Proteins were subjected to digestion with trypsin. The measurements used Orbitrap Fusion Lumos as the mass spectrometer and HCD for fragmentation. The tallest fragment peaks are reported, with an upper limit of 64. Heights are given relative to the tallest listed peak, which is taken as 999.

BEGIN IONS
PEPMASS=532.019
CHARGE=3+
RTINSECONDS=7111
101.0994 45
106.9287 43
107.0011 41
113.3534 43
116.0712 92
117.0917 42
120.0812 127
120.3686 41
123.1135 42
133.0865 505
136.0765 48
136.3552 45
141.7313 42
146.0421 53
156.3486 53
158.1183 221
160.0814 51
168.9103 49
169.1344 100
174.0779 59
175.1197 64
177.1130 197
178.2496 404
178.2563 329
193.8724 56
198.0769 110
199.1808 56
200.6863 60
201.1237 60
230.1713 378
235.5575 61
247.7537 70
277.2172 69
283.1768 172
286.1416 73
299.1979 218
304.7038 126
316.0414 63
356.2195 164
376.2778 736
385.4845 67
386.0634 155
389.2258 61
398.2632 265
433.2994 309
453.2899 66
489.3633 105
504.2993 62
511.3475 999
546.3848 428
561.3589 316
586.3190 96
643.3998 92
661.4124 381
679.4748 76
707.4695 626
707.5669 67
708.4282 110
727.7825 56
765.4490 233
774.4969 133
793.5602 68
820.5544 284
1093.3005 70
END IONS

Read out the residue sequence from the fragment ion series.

Charge 3+ and m/z 532.019 put the neutral mass of the precursor at 1593.035 Da.

Series: y; read from: C-terminus; start: water plus a proton (19.018):
y1 376.2778: +357.2600 = K(+229.16)
y2 489.3633: +113.0855 = L/I
y3 546.3848: +57.0215 = G
y4 661.4124: +115.0276 = D
y5 774.4969: +113.0845 = L/I
The last y ion falls 819.55 short of MH+, which corresponds to an unassigned stretch

The b series goes from the N-terminus, and its starting value is a proton (1.007):
b2 398.2632: +397.2559 = a gap that could be A + P, after taking off the terminal +229.16
b3 511.3475: +113.0843 = L/I
b5 707.4695: +196.1220 = a gap that could be P + V
b6 820.5544: +113.0849 = L/I

These singly charged ions give only part of the sequence: <397.2559>L<196.1220>LLDGLK(tmt). L stands for leucine or isoleucine, which have the same mass.

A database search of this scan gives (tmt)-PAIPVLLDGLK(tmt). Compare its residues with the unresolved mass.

The gap of 397.2559 is (tmt)-PA, calculated 397.253.
The gap of 196.1220 is PV, calculated 196.121.
Whole peptide: calculated 1593.027 Da, measured 1593.035.

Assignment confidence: confident, 99%
Explained peaks: b3 = 511.3475, y1 = 376.2778, b5 = 707.4695, y3 = 546.3848, y4 = 661.4124, whole tag = 230.1713, b6 = 820.5544, b2 = 398.2632, y5 = 774.4969, y2 = 489.3633, y4-H2O = 643.3998, a5 = 679.4748, internal LDG = 286.1416